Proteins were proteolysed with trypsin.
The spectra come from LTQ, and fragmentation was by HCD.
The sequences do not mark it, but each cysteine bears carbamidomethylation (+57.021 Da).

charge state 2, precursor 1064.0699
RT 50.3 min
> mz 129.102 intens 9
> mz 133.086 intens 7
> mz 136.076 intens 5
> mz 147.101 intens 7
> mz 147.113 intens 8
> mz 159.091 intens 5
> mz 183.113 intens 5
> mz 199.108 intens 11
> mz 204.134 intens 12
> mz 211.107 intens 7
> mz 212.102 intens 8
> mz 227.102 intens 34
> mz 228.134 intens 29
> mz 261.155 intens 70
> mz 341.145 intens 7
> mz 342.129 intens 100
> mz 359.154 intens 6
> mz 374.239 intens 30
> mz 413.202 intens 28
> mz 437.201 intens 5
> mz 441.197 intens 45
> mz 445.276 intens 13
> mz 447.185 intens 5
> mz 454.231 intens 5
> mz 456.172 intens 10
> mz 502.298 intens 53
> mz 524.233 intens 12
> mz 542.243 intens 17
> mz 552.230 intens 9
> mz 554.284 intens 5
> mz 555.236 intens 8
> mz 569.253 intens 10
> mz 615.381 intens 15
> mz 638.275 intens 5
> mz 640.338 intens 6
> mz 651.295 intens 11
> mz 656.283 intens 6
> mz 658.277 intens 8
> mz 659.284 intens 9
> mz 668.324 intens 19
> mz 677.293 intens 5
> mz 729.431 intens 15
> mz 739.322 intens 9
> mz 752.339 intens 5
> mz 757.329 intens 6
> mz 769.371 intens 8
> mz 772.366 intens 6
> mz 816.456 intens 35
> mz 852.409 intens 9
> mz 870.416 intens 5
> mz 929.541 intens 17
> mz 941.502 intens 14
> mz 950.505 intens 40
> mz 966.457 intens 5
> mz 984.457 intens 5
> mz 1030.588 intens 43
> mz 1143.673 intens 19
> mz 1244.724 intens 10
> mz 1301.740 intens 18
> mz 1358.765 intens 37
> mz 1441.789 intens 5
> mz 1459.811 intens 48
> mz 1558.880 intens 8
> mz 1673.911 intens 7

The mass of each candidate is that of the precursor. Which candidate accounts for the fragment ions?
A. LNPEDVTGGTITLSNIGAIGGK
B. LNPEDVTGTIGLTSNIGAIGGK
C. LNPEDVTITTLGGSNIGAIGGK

The peptide is LNPEDVTGGTITLSNIGAIGGK (A).

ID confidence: 99%
Fragment assignments:
| m/z | ion |
|---|---|
| 342.129 | internal-PED |
| 261.155 | y3 |
| 502.298 | y6 |
| 1459.811 | y16 |
| 441.197 | internal-PEDV |
| 1030.588 | y11 |
| 950.505 | y20^2+ |
| 1358.765 | y15 |
| 816.456 | y9 |
| 227.102 | internal-PE |
| 374.239 | y4 |
| 228.134 | b2 |
| 668.324 | b6 |
| 1143.673 | y12 |
| 1301.740 | y14 |
| 542.243 | internal-PEDVT |
| 929.541 | y10 |
| 615.381 | y7 |
| 729.431 | y8 |
| 941.502 | y20-18^2+ |
| 445.276 | y5 |
| 204.134 | y2 |
| 199.108 | internal-PE-28 |
| 651.295 | b6-17 |
| 1244.724 | y13 |
| 569.253 | b5 |
| 456.172 | internal-NPED |
| 129.102 | y1-18 |
| 552.230 | b5-17 |
| 769.371 | b7 |
| 147.113 | y1 |
| 1558.880 | y17 |
| 212.102 | internal-NP |
| 341.145 | internal-NPE |
| 1673.911 | y18 |
| 211.107 | b2-17 |
| 437.201 | b4-17 |
| 1441.789 | y16-18 |
| 966.457 | b10-18 |
| 454.231 | b4 |
| 752.339 | b7-17 |
| 984.457 | b10 |